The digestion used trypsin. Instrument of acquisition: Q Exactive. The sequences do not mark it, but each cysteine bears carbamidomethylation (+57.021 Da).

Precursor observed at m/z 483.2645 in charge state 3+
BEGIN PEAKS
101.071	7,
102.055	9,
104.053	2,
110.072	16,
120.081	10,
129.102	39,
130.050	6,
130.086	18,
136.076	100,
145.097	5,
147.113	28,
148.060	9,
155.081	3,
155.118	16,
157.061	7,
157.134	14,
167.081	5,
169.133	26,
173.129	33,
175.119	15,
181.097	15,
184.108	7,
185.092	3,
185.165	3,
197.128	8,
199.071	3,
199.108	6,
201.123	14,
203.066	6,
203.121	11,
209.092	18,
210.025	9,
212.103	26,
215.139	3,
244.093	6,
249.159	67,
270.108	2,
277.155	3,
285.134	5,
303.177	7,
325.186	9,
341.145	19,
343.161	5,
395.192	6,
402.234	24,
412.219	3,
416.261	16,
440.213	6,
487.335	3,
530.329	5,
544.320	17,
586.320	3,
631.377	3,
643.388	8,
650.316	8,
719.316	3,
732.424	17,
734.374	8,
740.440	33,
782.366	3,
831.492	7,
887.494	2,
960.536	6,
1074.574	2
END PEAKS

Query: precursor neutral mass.
(m/z − 1.00728) × 3 = 1446.772 Da.

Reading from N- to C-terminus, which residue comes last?
The residue is lysine (K).

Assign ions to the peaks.
102.055 imm(E)
129.102 y1-18
130.086 y1-17
136.076 imm(Y)
147.113 y1
201.123 y2-17
249.159 a2
277.155 b2
325.186 internal IPN
341.145 internal PNE
343.161 internal NEV
402.234 y4
440.213 internal PNEV
530.329 y5
586.320 y11^2
631.377 y6
732.424 y7
831.492 y8
960.536 y9
1074.574 y10

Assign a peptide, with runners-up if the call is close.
{"YIPNEVTTKPSAK": "99%"}